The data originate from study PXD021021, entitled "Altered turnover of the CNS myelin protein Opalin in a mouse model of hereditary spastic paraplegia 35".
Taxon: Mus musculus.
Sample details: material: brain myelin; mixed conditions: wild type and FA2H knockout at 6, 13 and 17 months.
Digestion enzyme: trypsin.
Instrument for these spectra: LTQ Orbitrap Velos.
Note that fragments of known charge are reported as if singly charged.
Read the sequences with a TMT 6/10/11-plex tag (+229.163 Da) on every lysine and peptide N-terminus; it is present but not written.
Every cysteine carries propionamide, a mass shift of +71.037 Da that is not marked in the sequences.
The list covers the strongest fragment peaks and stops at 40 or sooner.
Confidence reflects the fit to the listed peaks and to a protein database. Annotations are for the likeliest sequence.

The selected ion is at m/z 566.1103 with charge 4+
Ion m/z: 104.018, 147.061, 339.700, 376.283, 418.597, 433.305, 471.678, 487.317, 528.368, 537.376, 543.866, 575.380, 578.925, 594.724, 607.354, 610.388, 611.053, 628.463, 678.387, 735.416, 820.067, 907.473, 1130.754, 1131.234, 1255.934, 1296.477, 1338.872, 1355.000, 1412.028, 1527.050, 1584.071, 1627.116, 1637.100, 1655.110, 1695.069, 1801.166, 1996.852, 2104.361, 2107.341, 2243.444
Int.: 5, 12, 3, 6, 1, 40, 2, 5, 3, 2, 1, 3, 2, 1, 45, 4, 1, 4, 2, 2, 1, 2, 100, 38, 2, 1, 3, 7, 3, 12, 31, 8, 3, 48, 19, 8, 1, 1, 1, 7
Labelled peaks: 376.283: y1 +K | 433.305: y2 +G | 607.354: y3 +C | 678.387: y4 +A | 339.700: y4 2+ | 735.416: y5 +G | 907.473: y7 +GD | 1255.934: b5 | 628.463: b5 2+ | 1355.000: b6 +V | 1412.028: b7 +G | 1527.050: b8 +D | 1584.071: b9 +G | 1655.110: b10 +A | 610.388: b11 3+ +C | 1637.100: b10-H2O | 1627.116: a10 | 1131.234: precursor 2+
Putative peptide: KKLVVVGDGACGK
Certainty: 99%
Alternative assignments: none
Molecular formula: C90[13C]16H185N21[15N]4O25S
Bonds covered: 8 of 12
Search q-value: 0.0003